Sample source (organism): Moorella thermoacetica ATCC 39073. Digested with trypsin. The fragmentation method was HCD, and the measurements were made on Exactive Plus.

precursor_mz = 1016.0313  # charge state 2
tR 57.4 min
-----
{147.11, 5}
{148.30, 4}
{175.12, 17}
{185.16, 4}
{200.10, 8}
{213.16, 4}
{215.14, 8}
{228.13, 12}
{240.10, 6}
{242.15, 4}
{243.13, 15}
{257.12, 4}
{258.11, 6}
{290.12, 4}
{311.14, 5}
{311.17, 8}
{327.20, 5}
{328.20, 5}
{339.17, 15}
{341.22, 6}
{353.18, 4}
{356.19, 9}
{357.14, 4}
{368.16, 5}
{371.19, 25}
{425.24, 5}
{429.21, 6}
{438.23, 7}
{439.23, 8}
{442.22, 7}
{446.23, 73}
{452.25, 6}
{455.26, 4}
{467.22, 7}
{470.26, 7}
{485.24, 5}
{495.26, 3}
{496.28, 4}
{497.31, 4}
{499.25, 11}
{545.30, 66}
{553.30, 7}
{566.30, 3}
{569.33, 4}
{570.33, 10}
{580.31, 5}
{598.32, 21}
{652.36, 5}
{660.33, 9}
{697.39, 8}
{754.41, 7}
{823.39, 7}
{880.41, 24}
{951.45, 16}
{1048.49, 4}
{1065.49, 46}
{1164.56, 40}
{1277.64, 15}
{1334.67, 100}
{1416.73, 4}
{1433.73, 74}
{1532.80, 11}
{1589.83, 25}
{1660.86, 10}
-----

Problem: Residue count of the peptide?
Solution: Number of residues: 20.

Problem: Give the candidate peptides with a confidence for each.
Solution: LEQAGVVGLVNAGYDVPSSR (prob. 0.99)

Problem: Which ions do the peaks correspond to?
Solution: 175.12 = y1 | 446.23 = y4 | 545.30 = y5 | 660.33 = y6 | 823.39 = y7 | 880.41 = y8 | 951.45 = y9 | 1065.49 = y10 | 1164.56 = y11 | 1277.64 = y12 | 1334.67 = y13 | 1433.73 = y14 | 1532.80 = y15 | 1589.83 = y16 | 1660.86 = y17 | 243.13 = b2 | 371.19 = b3 | 442.22 = b4 | 499.25 = b5 | 598.32 = b6 | 697.39 = b7 | 754.41 = b8 | 429.21 = y4-17 | 353.18 = b3-18 | 580.31 = b6-18 | 215.14 = a2 | 570.33 = a6 | 185.16 = LV-28 internal | 200.10 = QA internal | 213.16 = LV internal | 228.13 = AGV internal | 240.10 = EQ-18 internal | 257.12 = QAG internal | 258.11 = EQ internal | 327.20 = LVN internal | 356.19 = QAGV internal

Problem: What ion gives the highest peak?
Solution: That peak, m/z 1334.67, is y13: the last 13 residues (GLVNAGYDVPSSR), charge 1+.

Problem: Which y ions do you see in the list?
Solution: y1, y4, y5, y6, y7, y8, y9, y10, y11, y12, y13, y14, y15, y16 and y17.

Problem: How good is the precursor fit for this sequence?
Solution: Theoretical m/z 1016.0289; mass error +2.4 ppm.